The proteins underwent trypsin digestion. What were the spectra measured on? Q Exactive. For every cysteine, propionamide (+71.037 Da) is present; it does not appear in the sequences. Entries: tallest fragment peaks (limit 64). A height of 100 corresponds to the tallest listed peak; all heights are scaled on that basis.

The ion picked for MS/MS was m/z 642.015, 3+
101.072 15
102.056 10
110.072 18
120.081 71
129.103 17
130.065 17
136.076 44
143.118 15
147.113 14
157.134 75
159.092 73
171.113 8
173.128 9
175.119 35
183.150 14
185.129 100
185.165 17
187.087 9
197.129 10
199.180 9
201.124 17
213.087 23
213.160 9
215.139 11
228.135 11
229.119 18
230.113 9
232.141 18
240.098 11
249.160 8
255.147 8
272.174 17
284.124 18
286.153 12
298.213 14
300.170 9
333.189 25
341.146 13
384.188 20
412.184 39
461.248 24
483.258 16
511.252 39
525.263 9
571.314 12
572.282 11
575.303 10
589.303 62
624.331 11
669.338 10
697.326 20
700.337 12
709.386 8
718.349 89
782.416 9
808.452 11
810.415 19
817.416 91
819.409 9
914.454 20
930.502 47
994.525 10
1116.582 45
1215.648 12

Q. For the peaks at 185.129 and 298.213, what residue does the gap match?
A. A difference of 113.084 is observed; it matches leucine or isoleucine (L/I), residue mass 113.084.

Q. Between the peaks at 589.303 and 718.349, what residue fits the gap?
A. The step is 129.046; glutamate (E) has residue mass 129.043 and matches it.

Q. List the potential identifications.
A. ALLPDAGAVWLVEQQTGR
Confidence: very high
Other possibilities: nothing close

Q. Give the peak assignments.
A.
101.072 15 immonium Q
102.056 10 immonium E
110.072 18 n/a
120.081 71 n/a
129.103 17 n/a
130.065 17 n/a
136.076 44 n/a
143.118 15 internal-AV-CO
147.113 14 n/a
157.134 75 a2
159.092 73 immonium W
171.113 8 internal-AV
173.128 9 n/a
175.119 35 y1
183.150 14 n/a
185.129 100 b2
185.165 17 internal-LV-CO
187.087 9 n/a
197.129 10 n/a
199.180 9 n/a
201.124 17 internal-VE-CO
213.087 23 internal-PD
213.160 9 internal-LV
215.139 11 n/a
228.135 11 internal-GAV
229.119 18 internal-VE
230.113 9 internal-QT
232.141 18 y2
240.098 11 n/a
249.160 8 n/a
255.147 8 n/a
272.174 17 internal-WL-CO
284.124 18 internal-PDA
286.153 12 y5-H2O 2+
298.213 14 b3
300.170 9 internal-WL
333.189 25 y3
341.146 13 internal-PDAG
384.188 20 n/a
412.184 39 internal-PDAGA
461.248 24 y4
483.258 16 n/a
511.252 39 internal-PDAGAV
525.263 9 n/a
571.314 12 n/a
572.282 11 y5-NH3
575.303 10 n/a
589.303 62 y5
624.331 11 n/a
669.338 10 n/a
697.326 20 n/a
700.337 12 y6-H2O
709.386 8 b8
718.349 89 y6
782.416 9 n/a
808.452 11 b9
810.415 19 n/a
817.416 91 y7
819.409 9 n/a
914.454 20 n/a
930.502 47 y8
994.525 10 n/a
1116.582 45 y9
1215.648 12 y10

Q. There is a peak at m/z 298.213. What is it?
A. m/z 298.213: b3, the first 3 residues (ALL), charge 1+.

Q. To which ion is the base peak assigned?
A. m/z 185.129 corresponds to b2, i.e. the first 2 residues (AL), charge 1+.